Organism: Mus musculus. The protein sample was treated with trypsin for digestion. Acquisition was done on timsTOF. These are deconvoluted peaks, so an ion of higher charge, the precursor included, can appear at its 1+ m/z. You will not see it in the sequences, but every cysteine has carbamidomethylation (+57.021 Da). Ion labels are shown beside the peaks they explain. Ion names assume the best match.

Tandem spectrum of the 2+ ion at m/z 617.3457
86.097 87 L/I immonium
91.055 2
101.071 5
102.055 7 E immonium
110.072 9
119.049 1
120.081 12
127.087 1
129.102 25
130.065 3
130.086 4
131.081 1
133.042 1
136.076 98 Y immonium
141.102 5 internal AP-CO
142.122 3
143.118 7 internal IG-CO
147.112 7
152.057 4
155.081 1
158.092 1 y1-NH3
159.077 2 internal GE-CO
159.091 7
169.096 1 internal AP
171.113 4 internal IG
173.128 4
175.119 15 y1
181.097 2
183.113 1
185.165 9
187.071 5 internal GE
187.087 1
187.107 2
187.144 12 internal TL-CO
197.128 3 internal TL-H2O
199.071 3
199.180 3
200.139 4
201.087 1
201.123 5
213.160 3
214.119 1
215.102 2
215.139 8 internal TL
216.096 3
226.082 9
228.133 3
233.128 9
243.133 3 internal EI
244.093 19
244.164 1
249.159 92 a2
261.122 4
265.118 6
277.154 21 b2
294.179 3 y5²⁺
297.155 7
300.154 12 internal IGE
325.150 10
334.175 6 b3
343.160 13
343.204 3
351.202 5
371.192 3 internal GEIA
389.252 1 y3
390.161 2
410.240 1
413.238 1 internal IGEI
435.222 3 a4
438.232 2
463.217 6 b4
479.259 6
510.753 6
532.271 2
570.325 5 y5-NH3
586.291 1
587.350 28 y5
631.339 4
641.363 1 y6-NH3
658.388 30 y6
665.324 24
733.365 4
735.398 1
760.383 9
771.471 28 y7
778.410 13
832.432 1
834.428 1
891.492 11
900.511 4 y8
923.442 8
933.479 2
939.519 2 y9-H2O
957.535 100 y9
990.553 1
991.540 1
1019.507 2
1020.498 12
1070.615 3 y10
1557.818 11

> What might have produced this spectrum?
  YIGEIAPTTLR	almost certain, 99%

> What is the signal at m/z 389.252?
Ion: y3. m/z: 389.252. Corresponds to the last 3 residues (TLR), charge 1+.

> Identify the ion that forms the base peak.
Ion y9 is the peak at m/z 957.535: the last 9 residues (GEIAPTTLR), charge 1+.